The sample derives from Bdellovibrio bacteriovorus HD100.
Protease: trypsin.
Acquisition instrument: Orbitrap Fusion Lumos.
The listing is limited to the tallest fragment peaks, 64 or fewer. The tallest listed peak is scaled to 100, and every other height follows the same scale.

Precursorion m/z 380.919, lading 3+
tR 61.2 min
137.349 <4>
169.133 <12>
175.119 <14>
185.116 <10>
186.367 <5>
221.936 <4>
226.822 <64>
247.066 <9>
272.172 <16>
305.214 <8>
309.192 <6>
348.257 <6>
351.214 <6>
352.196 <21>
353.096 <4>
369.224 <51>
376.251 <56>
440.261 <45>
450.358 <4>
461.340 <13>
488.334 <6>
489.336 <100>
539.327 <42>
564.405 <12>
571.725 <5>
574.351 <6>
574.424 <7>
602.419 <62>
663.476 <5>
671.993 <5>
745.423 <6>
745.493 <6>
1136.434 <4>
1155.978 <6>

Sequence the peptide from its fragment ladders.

Precursor record: m/z 380.919 | charge 3+ | neutral mass 1139.735 Da.

Beginning at water plus a proton (19.018), read the y ions from the C-terminus:
y1 175.119: +156.101 = R
y2 272.172: +97.053 = P
y3 369.224: +97.052 = P
y4 440.261: +71.037 = A
y5 539.327: +99.066 = V
Gap from the last y ion to MH+: 601.42 = a gap of unknown composition

b ladder, read from the N-terminal end, beginning with a proton (1.007):
b1 376.251: +375.244 = A with the terminal +304.21
b2 489.336: +113.085 = L/I
b3 602.419: +113.083 = L/I

Spectrum assigned to (tmtpro)-ALIVAPPR (calc. 1139.735 Da). The steps do not tell L from I, so the letters chosen there are not shown by the ladders.

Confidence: secure, 99%
Annotation: 489.336 -> b2 | 602.419 -> b3 | 376.251 -> b1 | 369.224 -> y3 | 440.261 -> y4 | 539.327 -> y5 | 352.196 -> y3-17 | 272.172 -> y2 | 175.119 -> y1 | 461.340 -> a2 | 185.116 -> y3^2+ | 305.214 -> cleaved tag | 574.424 -> a3 | 348.257 -> a1 | 351.214 -> y3-18